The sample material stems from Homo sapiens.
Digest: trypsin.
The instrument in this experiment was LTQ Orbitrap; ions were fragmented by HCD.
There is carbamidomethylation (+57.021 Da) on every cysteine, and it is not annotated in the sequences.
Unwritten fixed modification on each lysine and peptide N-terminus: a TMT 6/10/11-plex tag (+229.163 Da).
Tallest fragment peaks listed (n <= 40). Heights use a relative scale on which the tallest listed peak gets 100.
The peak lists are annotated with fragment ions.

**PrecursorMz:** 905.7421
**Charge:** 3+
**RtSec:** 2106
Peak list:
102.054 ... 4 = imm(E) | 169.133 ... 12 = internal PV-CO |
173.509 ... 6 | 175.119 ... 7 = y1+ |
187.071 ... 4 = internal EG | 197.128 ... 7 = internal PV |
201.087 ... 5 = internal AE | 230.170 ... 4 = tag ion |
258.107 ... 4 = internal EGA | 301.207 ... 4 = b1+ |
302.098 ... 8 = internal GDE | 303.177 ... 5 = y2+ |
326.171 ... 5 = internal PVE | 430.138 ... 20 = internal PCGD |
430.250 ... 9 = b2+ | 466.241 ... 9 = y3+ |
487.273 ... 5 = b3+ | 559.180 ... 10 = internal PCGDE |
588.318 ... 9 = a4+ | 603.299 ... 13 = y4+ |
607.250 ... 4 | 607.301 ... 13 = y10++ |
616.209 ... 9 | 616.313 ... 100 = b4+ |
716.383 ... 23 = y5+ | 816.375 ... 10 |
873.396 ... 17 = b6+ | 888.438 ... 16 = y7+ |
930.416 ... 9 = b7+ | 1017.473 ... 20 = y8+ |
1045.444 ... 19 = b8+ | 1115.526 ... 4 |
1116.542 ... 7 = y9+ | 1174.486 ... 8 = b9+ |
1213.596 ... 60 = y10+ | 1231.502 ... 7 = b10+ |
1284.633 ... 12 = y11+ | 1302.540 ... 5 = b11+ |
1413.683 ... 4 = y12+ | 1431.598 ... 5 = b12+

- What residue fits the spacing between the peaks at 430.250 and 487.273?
  Taking the difference yields 57.023, in agreement with glycine (G), residue mass 57.021.

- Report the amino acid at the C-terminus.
  R (arginine).

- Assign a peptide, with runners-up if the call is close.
  AEGEPCGDEGAEAPVEGDIHYQR
Estimated confidence: very strong, 99%

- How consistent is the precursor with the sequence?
  m/z calculated: 905.7433. Resulting error: -1.3 ppm.

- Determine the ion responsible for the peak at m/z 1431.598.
  That's b12+ at m/z 1431.598, in other words the first 12 residues (AEGEPCGDEGAE), charge 1+.